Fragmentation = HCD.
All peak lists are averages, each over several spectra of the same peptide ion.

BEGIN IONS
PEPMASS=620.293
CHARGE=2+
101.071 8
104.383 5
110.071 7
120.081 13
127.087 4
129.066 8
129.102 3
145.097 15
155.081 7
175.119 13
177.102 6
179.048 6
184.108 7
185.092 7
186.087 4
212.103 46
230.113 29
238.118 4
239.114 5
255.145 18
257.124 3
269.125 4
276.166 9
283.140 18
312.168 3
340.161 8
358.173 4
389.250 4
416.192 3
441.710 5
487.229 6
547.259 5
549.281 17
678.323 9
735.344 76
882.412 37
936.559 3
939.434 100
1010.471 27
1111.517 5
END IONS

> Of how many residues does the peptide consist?
A total of 12 residues.

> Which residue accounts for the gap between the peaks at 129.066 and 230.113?
Gap: 101.047 | Match: threonine (T) | Residue mass: 101.048

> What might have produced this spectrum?
GATAGFGEC[Carbamidomethyl]ITR, near certain, 99%

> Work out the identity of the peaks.
- y8, 939.434
- y6, 735.344
- b3-H2O, 212.103
- y7, 882.412
- b3, 230.113
- y9, 1010.471
- b4-H2O, 283.140
- y4, 549.281
- immonium F, 120.081
- y1, 175.119
- y5, 678.323
- y2, 276.166
- b2, 129.066
- b5-H2O, 340.161
- a2, 101.071
- b6-H2O, 487.229
- y7^2, 441.710
- y10, 1111.517
- y10-H2O^2, 547.259
- y3, 389.250
- b5, 358.173

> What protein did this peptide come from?
NADP-dependent 3-hydroxy acid dehydrogenase YdfG (ydfG, P39831), residues 7 to 18.

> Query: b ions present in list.
b2, b3 and b5.

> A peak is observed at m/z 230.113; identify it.
Ion: b3. m/z: 230.113. Corresponds to the first 3 residues (GAT), charge 1+.